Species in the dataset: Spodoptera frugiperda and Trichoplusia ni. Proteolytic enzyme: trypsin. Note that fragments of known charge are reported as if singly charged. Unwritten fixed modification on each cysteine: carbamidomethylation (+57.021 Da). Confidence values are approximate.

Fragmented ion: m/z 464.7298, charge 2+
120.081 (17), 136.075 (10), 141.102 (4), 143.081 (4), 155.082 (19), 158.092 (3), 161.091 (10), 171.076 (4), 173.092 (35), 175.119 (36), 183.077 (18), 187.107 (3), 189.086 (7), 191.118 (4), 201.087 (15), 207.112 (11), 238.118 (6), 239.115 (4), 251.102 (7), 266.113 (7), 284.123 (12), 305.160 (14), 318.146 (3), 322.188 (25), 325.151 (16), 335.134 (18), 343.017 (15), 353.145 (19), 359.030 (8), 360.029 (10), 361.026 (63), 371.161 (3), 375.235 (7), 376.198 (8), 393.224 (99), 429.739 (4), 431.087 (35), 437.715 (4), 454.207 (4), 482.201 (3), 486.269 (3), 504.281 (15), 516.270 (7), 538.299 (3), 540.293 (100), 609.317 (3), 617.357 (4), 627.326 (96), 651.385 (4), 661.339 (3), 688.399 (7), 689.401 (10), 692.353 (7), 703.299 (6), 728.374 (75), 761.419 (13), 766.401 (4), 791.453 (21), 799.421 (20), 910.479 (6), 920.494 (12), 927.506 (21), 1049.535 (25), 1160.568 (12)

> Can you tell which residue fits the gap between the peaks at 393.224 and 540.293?
Gap of 147.069 observed, consistent with residue mass 147.068 for phenylalanine (F).

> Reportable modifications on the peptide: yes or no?
No, none.

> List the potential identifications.
EATSFAFR
Certainty: 99%

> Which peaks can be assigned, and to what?
120.08: immonium F | 158.09: y(1)-NH3+ | 161.09: int. TS-CO | 171.08: int. TS-H2O | 173.09: a(2)+ | 175.12: y(1)+ | 183.08: b(2)-H2O+ | 189.09: int. TS | 201.09: b(2)+ | 284.12: b(3)-H2O+ | 305.16: y(2)-NH3+ | 322.19: y(2)+ | 376.20: y(3)-NH3+ | 393.22: y(3)+ | 540.29: y(4)+ | 609.32: y(5)-H2O+ | 627.33: y(5)+ | 728.37: y(6)+

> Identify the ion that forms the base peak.
mz=540.293; ion=y(4)+; description=the last 4 residues (FAFR), charge 1+